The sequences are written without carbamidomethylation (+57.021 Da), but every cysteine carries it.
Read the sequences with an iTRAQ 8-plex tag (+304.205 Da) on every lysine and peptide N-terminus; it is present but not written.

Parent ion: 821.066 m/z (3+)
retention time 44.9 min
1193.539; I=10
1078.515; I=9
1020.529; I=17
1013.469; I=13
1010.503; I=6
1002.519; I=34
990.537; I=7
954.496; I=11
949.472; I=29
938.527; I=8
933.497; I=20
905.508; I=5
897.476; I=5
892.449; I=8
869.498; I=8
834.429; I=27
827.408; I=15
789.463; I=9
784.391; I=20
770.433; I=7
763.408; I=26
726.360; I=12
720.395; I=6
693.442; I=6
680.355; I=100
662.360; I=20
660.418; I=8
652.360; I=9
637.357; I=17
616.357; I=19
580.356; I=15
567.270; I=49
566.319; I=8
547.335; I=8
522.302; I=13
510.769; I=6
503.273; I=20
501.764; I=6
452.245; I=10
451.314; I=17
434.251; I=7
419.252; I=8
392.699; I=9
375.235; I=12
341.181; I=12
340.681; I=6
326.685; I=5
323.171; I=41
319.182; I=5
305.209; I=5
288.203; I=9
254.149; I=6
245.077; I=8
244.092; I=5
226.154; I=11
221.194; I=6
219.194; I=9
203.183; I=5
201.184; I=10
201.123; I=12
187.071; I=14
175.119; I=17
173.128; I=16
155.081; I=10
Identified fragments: 175.119 (y1+); 288.203 (y2+); 375.235 (y3+); 522.302 (y4+); 726.360 (y6+); 827.408 (y7+); 1013.469 (y9+); 452.245 (b1+); 567.270 (b2+); 680.355 (b3+); 834.429 (b5+); 933.497 (b6+); 1020.529 (b7+); 662.360 (y6-CH4SO+); 763.408 (y7-CH4SO+); 892.449 (y8-CH4SO+); 949.472 (y9-CH4SO+); 1078.515 (y10-CH4SO+); 1193.539 (y11-CH4SO+); 503.273 (b2-CH4SO+); 616.357 (b3-CH4SO+); 770.433 (b5-CH4SO+); 869.498 (b6-CH4SO+); 1002.519 (b7-H2O+); 652.360 (a3+); 905.508 (a6+); 155.081 (PG internal); 173.128 (SI-CO internal); 187.071 (AD internal); 201.123 (SI internal); 245.077 (DE internal); 254.149 (PGV internal); 341.181 (PGVS internal); 305.209 (intact tag)
Possible sequences:
  M[+15.9949]DLPGVSIADEGETGM[+15.9949]FSLR 99%
Mods: oxidation on M1 and oxidation on M16 | Calculated mass: 2460.1819 Da | Bonds covered: 13 of 19 | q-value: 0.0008 | Source protein: pre-rRNA 2'-O-ribose RNA methyltransferase FTSJ3 (Ftsj3, Q5RJT2) | Location: 402-421 | Residues the ladder does not order: P4-G5, I8-E11, G12-E13, G15-M16

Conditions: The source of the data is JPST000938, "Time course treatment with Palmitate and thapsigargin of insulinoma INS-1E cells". This one is from Rattus rattus. Sample details: material: INS-1E insulinoma cells; strain: INS-1E. Protease used: trypsin. Instrument = LTQ Orbitrap Velos; fragmentation = HCD.